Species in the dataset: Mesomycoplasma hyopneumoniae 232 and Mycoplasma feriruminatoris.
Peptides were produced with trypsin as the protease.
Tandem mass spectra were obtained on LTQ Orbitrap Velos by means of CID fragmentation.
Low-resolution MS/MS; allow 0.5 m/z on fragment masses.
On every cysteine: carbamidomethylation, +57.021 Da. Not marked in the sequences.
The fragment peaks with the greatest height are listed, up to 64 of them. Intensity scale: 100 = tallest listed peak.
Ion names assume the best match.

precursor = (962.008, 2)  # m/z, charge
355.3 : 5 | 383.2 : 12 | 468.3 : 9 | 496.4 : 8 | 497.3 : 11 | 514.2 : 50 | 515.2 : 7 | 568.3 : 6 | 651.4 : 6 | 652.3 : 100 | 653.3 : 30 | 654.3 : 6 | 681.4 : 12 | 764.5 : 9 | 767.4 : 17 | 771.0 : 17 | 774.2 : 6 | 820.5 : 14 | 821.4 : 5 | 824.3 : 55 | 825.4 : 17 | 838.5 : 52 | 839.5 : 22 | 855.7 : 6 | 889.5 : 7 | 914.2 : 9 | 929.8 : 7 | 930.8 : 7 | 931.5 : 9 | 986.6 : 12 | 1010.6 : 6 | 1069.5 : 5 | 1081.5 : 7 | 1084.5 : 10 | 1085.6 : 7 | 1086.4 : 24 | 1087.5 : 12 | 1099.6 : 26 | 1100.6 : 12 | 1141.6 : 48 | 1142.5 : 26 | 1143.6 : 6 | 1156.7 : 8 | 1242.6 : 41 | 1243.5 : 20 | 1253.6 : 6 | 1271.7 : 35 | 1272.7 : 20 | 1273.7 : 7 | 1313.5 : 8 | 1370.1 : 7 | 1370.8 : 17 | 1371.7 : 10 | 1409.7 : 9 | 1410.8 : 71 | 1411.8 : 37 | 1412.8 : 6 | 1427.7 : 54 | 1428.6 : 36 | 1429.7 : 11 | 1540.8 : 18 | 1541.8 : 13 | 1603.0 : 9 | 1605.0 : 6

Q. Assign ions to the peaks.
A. 468.3 -> y4; 652.3 -> y6; 767.4 -> y7; 824.3 -> y8; 1084.5 -> y10; 1141.6 -> y11; 1242.6 -> y12; 1313.5 -> y13; 1370.8 -> y14; 1427.7 -> y15; 1540.8 -> y16; 771.0 -> y16^2; 820.5 -> y17^2; 383.2 -> b4; 496.4 -> b5; 681.4 -> b8; 839.5 -> b10; 986.6 -> b11; 1099.6 -> b12; 1156.7 -> b13; 1271.7 -> b14; 1603.0 -> b17; 1409.7 -> y15-H2O; 764.5 -> b9-H2O; 1081.5 -> b12-H2O; 1253.6 -> b14-H2O; 355.3 -> a4; 653.3 -> y6 13C; 825.4 -> y8 13C; 1085.6 -> y10 13C; 1100.6 -> b12 13C; 1142.5 -> y11 13C; 1243.5 -> y12 13C; 1272.7 -> b14 13C; 1371.7 -> y14 13C; 1428.6 -> y15 13C; 1541.8 -> y16 13C

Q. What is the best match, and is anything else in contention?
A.
* VLAVIGGATGM(ox)IGDPSFSSK: good